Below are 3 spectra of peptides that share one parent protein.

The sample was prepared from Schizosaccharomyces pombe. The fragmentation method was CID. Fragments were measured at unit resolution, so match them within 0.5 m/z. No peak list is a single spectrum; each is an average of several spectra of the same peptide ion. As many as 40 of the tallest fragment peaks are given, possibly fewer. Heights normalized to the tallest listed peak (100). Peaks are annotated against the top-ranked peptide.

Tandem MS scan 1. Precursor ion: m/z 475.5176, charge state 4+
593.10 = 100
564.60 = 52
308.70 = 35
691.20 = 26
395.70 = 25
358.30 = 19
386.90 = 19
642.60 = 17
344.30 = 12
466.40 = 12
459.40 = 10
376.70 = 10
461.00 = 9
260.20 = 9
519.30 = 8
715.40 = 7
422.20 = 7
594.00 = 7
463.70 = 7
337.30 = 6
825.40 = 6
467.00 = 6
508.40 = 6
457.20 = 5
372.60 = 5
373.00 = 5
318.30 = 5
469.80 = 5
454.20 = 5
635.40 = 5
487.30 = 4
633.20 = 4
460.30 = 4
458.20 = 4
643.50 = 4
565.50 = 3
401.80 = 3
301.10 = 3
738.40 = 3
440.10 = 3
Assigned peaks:
y5: 635.40
y9(3+): 344.30
y10(2+): 564.60
y10(3+): 376.70
y11(2+): 593.10
y11(3+): 395.70
y12(2+): 642.60
y13(2+): 691.20
y13(3+): 461.00
b5: 422.20
b6: 519.30
b6(2+): 260.20
b7(2+): 308.70
b8: 715.40
b8(2+): 358.30
b9(2+): 386.90
Candidates, best first:
1) LHGGGPPVGPGKPIPEVYK 99%

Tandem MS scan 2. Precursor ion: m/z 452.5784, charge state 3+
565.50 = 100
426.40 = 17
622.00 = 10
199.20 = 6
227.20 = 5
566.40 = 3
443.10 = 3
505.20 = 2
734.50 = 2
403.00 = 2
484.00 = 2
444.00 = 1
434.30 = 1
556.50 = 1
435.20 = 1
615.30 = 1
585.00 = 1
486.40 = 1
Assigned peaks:
y5: 615.30
y7(2+): 426.40
y9(2+): 565.50
y10(2+): 622.00
b2: 227.20
b4: 505.20
y6-H2O: 734.50
a2: 199.20
Candidates, best first:
1) LLYDVHEPIEK 99%

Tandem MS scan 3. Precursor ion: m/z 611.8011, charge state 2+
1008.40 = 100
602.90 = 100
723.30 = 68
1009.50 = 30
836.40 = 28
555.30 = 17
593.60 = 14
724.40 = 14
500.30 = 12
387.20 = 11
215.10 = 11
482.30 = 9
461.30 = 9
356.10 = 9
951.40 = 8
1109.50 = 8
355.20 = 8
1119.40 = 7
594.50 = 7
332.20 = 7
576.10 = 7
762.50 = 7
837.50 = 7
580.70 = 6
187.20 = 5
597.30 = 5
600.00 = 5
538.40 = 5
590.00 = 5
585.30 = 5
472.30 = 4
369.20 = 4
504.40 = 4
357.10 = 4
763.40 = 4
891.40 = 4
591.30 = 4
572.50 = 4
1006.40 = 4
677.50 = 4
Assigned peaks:
y3: 332.20
y4: 461.30
y6: 723.30
y7: 836.40
y8: 951.40
y9: 1008.40
y10: 1109.50
y10(2+): 555.30
b2: 215.10
b4: 387.20
b5: 500.30
b7: 762.50
b8: 891.40
y5-NH3: 591.30
b4-H2O: 369.20
b5-H2O: 482.30
b6-H2O: 597.30
a2: 187.20
a5: 472.30
prec-H2O(2+): 602.90
y6 isotope: 724.40
b7 isotope: 763.40
y7 isotope: 837.50
y9 isotope: 1009.50
Candidates, best first:
1) LTGDIDFENAK 99%

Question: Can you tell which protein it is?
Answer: C-1-tetrahydrofolate synthase, cytoplasmic (SPBC839.16, Q8WZJ7).

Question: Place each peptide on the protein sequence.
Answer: LTGDIDFENAK (248-258), LHGGGPPVGPGKPIPEVYK (708-726), LLYDVHEPIEK (817-827).

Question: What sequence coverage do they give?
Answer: In residues: 41 of 937, or 4%.